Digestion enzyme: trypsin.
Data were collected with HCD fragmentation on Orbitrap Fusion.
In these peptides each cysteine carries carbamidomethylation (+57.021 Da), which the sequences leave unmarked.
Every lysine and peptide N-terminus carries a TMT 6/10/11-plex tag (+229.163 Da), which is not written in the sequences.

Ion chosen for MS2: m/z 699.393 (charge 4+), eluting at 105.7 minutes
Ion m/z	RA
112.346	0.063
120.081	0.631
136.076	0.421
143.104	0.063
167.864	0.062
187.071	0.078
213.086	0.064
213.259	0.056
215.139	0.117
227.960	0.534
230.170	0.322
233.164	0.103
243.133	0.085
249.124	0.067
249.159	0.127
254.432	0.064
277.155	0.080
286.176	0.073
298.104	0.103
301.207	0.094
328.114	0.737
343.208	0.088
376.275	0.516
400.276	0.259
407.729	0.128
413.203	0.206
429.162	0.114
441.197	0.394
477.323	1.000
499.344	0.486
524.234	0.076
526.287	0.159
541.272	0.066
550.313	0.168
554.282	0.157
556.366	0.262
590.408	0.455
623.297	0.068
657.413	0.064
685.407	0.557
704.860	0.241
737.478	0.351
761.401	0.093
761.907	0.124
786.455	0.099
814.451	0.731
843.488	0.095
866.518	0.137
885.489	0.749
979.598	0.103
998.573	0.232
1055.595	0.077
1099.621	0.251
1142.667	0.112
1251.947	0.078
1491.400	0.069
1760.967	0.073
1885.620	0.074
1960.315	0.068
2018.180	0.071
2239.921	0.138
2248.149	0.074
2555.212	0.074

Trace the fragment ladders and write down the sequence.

A precursor at m/z 699.393 with charge 4+ means a neutral mass of 2793.543 Da.

Reading the y ions from the C-terminus, with water plus a proton (19.018) as the start:
y1 376.275: +357.257 = K(+229.16)
y2 477.323: +101.048 = T
y3 590.408: +113.085 = L/I
y4 737.478: +147.070 = F
y5 866.518: +129.040 = E
y6 979.598: +113.080 = L/I
y7 1142.667: +163.069 = Y
From the last y ion to the whole peptide (MH+): 1651.88 = an unassigned stretch

The b ions, taken from the N-terminus, build up from a proton (1.007):
b1 301.207: +300.200 = A with the terminal +229.16
b2 400.276: +99.069 = V
b3 499.344: +99.068 = V
b4 556.366: +57.022 = G
b5 685.407: +129.041 = E
b6 814.451: +129.044 = E
b7 885.489: +71.038 = A
b8 998.573: +113.084 = L/I
b9 1099.621: +101.048 = T

Joining the ladders at b 1099.621 and y 1142.667: 553.27 = an unassigned stretch

These singly charged ions give only part of the sequence: AVVGEEALT[gap 553.27]YLEFLTK. Any L could be I.

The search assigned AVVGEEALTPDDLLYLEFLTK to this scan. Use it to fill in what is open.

The gap of 553.27 is PDDLL, calculated 553.275.
Its calculated mass is 2793.546 Da, and the precursor gives 2793.543.

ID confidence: near certain, 99%
Peaks accounted for: y2+ (477.323), b7+ (885.489), PDD internal (328.114), b6+ (814.451), imm. F (120.081), b5+ (685.407), y1+ (376.275), b3+ (499.344), y3+ (590.408), imm. Y (136.076), PDDL internal (441.197), y4+ (737.478), whole tag (230.170), b4+ (556.366), b2+ (400.276), b9+ (1099.621), b8+ (998.573), PDDLL internal (554.282), y5+ (866.518), LY-CO internal (249.159), LT internal (215.139), TPDD internal (429.162), y7+ (1142.667), y6+ (979.598), a6+ (786.455), b1+ (301.207), LE internal (243.133), LY internal (277.155), GE internal (187.071), ALT internal (286.176), PD internal (213.086), a5+ (657.413)